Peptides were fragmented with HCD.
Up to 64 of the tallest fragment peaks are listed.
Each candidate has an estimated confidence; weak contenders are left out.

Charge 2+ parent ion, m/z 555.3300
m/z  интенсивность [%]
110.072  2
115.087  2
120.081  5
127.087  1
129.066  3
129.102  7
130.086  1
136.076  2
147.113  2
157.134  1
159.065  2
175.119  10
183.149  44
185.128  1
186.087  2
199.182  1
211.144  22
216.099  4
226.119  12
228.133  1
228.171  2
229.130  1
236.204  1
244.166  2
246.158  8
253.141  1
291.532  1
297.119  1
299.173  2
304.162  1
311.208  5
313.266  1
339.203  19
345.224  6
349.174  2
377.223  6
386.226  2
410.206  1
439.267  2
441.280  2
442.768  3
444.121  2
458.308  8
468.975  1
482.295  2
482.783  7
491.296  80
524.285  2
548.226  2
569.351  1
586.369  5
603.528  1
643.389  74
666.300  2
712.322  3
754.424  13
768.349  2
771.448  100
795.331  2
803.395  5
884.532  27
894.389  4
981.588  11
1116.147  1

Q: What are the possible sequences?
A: GAPLQGQLVAR
Estimated confidence: highly likely, 90%

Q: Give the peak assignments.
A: 175.119 is y1, 246.158 is y2, 345.224 is y3, 458.308 is y4, 586.369 is y5, 643.389 is y6, 771.448 is y7, 386.226 is y7++, 884.532 is y8, 442.768 is y8++, 981.588 is y9, 491.296 is y9++, 129.066 is b2, 226.119 is b3, 339.203 is b4, 524.285 is b6, 229.130 is y2-NH3, 441.280 is y4-NH3, 754.424 is y7-NH3, 482.783 is y9-NH3++, 311.208 is a4, 183.149 is int PL-CO, 186.087 is int QG, 211.144 is int PL, 299.173 is int LQG

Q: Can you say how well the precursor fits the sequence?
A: Calc. m/z 555.3249, error +9.1 ppm.